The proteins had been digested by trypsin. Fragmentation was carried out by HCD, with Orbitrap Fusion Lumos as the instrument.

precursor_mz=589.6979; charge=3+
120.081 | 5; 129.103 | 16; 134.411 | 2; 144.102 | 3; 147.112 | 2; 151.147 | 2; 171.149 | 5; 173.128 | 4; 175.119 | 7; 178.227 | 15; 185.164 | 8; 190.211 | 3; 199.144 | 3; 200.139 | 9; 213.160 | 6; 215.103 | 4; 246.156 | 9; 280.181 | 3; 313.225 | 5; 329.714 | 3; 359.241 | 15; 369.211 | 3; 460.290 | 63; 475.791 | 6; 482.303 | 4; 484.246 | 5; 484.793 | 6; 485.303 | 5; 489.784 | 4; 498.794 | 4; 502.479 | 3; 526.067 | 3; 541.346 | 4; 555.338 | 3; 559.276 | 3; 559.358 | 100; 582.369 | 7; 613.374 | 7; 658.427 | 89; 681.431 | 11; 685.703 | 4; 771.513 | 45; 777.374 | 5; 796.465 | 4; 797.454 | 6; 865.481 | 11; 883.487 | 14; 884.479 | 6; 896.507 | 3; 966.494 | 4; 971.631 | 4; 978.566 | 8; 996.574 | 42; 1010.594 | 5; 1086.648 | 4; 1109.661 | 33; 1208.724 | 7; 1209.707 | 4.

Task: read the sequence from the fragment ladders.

Taking the precursor at m/z 589.6979 with its charge of 3+, we get a neutral mass of 1766.072 Da.

From a start of water plus a proton (19.018), the y ions read from the C-terminal end:
y1 175.119: +156.101 = R
y2 246.156: +71.037 = A
y3 359.241: +113.085 = L/I
y4 460.290: +101.049 = T
y5 559.358: +99.068 = V
y6 658.427: +99.069 = V
y7 771.513: +113.086 = L/I
y9 971.631: +200.118 = maybe L/I + S, or T + V; order not shown
y10 1086.648: +115.017 = D
Delta mass, final y ion to intact peptide (MH+): 680.43 = a stretch that the mass alone does not identify

The b series goes from the N-terminus, and its starting value is a proton (1.007):
b2 200.139: +199.132 = maybe A + K; order not shown
b3 313.225: +113.086 = L/I
b? 582.369: +269.144 = a stretch that the mass alone does not identify
b? 681.431: +99.062 = V
b? 796.465: +115.034 = D
b? 883.487: +87.022 = S
b? 996.574: +113.087 = L/I
b? 1109.661: +113.087 = L/I
b? 1208.724: +99.063 = V

Reading, N- to C-terminus: [199.132]L[269.144]VDSLLVVTLAR (unresolved stretches are given as masses). Each L may be isoleucine.

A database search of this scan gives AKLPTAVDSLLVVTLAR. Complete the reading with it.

Gap 199.132 -> AK (199.132)
Gap 269.144 -> PTA (269.138)
The whole peptide comes to 1766.067 Da, against 1766.072 measured.

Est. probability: 98%
Annotated peaks: int(VV-CO) (171.149); y1 (175.119); int(LV-CO) (185.164); int(VV) (199.144); b2 (200.139); int(LV) (213.160); int(VD) (215.103); y2 (246.156); y5^2 (280.181); b3 (313.225); y6^2 (329.714); y3 (359.241); y4 (460.290); b10-H2O^2 (489.784); b10^2 (498.794); y5-H2O (541.346); b11^2 (555.338); y5 (559.358); b6 (582.369); y6 (658.427); b7 (681.431); y7 (771.513); b8 (796.465); b9-H2O (865.481); b9 (883.487); y9 (971.631); b10-H2O (978.566); b10 (996.574); y10 (1086.648); b11 (1109.661); b12 (1208.724)